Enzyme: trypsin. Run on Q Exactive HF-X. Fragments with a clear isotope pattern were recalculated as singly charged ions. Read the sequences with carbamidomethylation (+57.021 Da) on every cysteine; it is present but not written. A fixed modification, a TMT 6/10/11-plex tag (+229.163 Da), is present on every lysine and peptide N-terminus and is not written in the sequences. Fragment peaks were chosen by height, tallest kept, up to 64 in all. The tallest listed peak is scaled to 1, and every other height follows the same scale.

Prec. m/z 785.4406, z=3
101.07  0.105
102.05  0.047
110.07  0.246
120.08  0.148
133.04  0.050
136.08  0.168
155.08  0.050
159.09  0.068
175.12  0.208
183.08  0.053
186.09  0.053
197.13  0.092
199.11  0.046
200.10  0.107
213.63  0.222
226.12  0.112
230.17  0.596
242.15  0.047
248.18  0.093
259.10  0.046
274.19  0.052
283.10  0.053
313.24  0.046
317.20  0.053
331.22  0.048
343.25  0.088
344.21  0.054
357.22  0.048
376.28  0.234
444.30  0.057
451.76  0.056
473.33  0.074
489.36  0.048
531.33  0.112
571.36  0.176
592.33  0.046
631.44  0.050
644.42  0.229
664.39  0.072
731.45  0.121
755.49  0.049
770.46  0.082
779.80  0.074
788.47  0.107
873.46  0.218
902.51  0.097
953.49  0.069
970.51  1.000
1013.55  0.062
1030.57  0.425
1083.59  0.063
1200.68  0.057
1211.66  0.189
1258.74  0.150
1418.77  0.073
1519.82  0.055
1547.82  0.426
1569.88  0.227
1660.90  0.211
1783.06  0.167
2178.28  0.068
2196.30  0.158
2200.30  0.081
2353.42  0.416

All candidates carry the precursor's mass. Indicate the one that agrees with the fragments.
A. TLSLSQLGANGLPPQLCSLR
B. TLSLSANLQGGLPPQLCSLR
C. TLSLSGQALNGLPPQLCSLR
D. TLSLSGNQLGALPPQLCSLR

Answer: D

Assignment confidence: 0.99
Identified fragments:
immonium Q: 101.07
immonium C(cam): 133.04
y1: 175.12
whole tag: 230.17
int. LGA: 242.15
int. SGN: 259.10
b1: 331.22
y3-H2O: 357.22
b2: 444.30
b3: 531.33
b4: 644.42
b5: 731.45
b6-H2O: 770.46
b6: 788.47
y7: 873.46
b7: 902.51
y8-NH3: 953.49
y8: 970.51
b8-NH3: 1013.55
b8: 1030.57
y9: 1083.59
b10: 1200.68
y11: 1211.66